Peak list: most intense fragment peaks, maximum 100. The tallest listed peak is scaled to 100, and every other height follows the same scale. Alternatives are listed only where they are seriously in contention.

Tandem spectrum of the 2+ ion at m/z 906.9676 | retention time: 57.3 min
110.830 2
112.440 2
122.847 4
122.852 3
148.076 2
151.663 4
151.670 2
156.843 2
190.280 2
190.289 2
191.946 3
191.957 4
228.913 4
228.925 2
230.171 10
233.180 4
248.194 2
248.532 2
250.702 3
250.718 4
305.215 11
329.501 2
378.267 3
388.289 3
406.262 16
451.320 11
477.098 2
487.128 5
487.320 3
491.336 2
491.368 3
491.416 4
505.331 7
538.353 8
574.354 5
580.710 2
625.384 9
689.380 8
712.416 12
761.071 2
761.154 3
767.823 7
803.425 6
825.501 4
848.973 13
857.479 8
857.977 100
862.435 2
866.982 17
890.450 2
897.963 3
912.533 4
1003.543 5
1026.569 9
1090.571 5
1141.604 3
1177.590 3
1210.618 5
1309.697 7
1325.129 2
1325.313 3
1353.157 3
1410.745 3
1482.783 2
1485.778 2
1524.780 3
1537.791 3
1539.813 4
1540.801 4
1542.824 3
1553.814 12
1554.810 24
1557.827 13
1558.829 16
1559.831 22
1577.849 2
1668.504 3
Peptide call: [TMTpro]-TVS[Phospho]DNSLSSSK[TMTpro]
Conf.: 0.99
Could also be: n/a
Theoretical neutral mass: 1811.9163 Da | Error: +2.4 ppm | Intensity explained: 48% | Bond coverage: 10 of 10 | Protein's organism: Mus musculus | Measured neutral mass: 1811.921 Da | Order not shown by the fragments: none
Fragment matches:
  305.215 intact tag
  378.267 a1
  406.262 b1
  451.320 y1
  487.320 b2-H2O
  505.331 b2
  538.353 y2
  574.354 b3-H3PO4
  625.384 y3
  689.380 b4-H3PO4
  712.416 y4
  803.425 b5-H3PO4
  825.501 y5
  857.977 precursor-H3PO4++
  890.450 b6-H3PO4
  897.963 precursor-H2O++
  912.533 y6
  1003.543 b7-H3PO4
  1026.569 y7
  1090.571 b8-H3PO4
  1141.604 y8
  1210.618 y9-H3PO4
  1309.697 y10-H3PO4

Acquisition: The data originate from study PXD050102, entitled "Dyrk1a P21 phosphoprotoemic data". Derived from Mus musculus. Proteins were digested with trypsin. The instrument was Orbitrap Fusion, and the fragmentation method was HCD.